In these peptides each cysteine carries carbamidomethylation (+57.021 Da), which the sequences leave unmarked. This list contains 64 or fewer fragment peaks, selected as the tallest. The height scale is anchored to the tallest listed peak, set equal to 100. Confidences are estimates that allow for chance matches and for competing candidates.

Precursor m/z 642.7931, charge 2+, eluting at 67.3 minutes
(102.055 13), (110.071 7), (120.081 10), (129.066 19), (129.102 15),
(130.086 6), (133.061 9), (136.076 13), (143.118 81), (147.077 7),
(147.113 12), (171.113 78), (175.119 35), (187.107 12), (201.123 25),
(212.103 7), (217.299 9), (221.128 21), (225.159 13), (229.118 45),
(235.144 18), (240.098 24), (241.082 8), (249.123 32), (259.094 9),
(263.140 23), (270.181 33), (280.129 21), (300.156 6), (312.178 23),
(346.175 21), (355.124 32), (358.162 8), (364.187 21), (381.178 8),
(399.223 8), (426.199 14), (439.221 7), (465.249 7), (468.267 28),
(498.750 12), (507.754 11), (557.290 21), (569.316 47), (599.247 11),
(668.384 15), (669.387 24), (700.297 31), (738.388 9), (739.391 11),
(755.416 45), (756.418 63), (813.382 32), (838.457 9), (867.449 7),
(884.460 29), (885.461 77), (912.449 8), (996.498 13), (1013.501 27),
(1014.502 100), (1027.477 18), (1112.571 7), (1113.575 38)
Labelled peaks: {"102.055": "a1", "129.102": "y1-H2O", "130.086": "y1-NH3", "136.076": "Imm-Y", "147.113": "y1", "240.098": "b2-H2O", "241.082": "b2-NH3", "355.124": "b3-H2O", "439.221": "y3", "599.247": "y4", "700.297": "y5", "813.382": "y6", "912.449": "y7", "1027.477": "y8"}
What it could be:
  EQDVITCYEK - 0.90
Mods: only the fixed ones | Molecular formula: C54H85N13O21S | Calculated monoisotopic mass: 1283.5704 Da | Mass error: +1.0 ppm | Share of listed intensity explained: 16% | Bond coverage: 7 of 9 | Protein's organism: Homo sapiens | Neutral mass: 1283.572 Da | Residues the ladder does not order: E1-Q2, Y8-E9
Probable second peptide in the scan: GIVEESVTGVHR/2 at m/z 641.84, with b2 171.113, y1 175.119, b3 270.181, y2 312.178, b4 399.223, y4 468.267, y5 569.316, y6 668.384, y7 755.416, y8 884.460, y9 1013.501, y10 1112.571

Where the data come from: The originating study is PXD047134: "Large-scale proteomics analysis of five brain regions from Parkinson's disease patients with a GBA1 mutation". Species sampled: Homo sapiens. Recorded for this sample: material: brain tissue; clinical group: control. Cleaved with trypsin. Spectra were recorded on Q Exactive HF using HCD fragmentation.